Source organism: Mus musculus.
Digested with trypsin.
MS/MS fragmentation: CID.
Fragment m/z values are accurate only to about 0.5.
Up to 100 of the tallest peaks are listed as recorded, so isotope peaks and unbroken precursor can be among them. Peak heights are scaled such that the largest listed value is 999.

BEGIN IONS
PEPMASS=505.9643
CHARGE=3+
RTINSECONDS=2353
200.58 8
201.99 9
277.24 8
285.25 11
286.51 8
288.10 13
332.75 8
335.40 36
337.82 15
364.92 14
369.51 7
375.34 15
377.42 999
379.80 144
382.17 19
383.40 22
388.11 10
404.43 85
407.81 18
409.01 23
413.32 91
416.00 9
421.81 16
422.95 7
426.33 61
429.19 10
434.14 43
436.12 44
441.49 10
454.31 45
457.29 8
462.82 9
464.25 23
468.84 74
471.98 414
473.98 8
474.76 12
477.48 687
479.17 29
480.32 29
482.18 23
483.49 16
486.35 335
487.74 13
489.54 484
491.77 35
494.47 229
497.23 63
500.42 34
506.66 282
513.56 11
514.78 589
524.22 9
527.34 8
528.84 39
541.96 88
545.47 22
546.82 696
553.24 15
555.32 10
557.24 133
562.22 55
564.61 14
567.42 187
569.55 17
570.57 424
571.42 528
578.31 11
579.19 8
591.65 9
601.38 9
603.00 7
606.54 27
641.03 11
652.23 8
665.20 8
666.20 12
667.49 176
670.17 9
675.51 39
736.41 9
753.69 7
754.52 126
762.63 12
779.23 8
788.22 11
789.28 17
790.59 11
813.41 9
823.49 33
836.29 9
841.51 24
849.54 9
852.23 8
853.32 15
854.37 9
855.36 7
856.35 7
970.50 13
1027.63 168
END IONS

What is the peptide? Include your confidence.
  (tmt)-GPSPVSSEGIK(tmt) [0.95]

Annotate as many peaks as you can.
y2 489.54, y10-18^2+ 606.54, b5 667.49, y4 675.51, b6 754.52, b7-18 823.49, b7 841.51, b9 1027.63

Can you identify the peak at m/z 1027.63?
m/z 1027.63 corresponds to b9, i.e. the first 9 residues (GPSPVSSEG), charge 1+.

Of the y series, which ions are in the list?
y2 and y4.

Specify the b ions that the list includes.
b5, b6, b7 and b9.